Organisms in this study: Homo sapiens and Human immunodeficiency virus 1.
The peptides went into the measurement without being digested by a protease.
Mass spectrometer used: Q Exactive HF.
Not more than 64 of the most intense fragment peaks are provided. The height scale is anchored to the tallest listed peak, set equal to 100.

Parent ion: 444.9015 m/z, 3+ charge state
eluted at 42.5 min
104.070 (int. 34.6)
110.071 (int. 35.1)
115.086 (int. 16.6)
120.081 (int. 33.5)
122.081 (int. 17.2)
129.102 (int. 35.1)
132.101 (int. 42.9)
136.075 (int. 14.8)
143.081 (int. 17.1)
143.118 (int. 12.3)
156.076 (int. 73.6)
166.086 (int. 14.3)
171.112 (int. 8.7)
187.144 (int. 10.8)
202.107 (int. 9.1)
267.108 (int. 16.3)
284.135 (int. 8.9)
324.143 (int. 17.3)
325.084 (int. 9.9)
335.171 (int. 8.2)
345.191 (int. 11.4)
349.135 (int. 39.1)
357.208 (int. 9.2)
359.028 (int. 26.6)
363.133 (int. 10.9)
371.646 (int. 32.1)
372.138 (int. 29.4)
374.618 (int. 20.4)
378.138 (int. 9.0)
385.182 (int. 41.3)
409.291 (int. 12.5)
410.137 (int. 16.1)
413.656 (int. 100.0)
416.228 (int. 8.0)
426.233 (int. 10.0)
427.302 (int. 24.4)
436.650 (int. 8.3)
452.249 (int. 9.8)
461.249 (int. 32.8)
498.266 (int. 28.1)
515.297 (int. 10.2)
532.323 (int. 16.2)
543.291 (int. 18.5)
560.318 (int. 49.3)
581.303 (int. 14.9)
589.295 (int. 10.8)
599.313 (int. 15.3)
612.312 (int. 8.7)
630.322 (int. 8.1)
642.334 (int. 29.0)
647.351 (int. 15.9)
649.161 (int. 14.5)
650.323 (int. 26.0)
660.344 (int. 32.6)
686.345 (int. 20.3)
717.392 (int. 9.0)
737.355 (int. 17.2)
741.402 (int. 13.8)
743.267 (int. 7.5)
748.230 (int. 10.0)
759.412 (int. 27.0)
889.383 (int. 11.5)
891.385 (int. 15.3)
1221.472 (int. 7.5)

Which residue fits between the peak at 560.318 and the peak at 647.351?
The gap equals 87.033 and corresponds to serine (S), which has a residue mass of 87.032.

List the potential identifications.
KAFNVSSTLTQH 99%

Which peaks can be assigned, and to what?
[(156.076, "y1+"), (560.318, "b5+"), (385.182, "y3+"), (110.071, "H immonium"), (120.081, "F immonium"), (461.249, "b4+"), (498.266, "y4+"), (686.345, "y6+"), (543.291, "b5-NH3+"), (267.108, "y2-NH3+"), (532.323, "a5+"), (647.351, "b6+"), (599.313, "y5+"), (581.303, "y5-H2O+"), (284.135, "y2+"), (630.322, "b6-NH3+")]

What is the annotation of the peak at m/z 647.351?
The signal at m/z 647.351 is annotated b6+: the first 6 residues (KAFNVS), charge 1+.

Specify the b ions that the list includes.
b4, b5 and b6.

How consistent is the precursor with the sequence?
Calculated m/z 444.9017 implies an error of -0.5 ppm.

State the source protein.
Zinc finger protein 724 (ZNF724, A8MTY0, Homo sapiens), residues 345 to 356.